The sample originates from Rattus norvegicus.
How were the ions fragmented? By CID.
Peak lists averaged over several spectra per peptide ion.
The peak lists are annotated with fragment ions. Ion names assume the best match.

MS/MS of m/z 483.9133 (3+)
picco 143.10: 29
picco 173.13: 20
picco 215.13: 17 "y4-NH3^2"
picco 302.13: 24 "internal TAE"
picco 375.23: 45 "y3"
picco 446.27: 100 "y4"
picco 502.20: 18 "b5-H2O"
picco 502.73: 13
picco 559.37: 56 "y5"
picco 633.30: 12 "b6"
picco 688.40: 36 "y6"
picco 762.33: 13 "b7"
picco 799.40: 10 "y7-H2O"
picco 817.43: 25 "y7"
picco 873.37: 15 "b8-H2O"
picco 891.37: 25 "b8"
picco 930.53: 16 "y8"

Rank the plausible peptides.
SMTAELEELASIR
Reliability: confident, 99%

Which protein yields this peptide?
SH3 and multiple ankyrin repeat domains protein 3 (Shank3, Q9JLU4), residues 694 to 706.

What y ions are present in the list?
y3, y4, y5, y6, y7 and y8.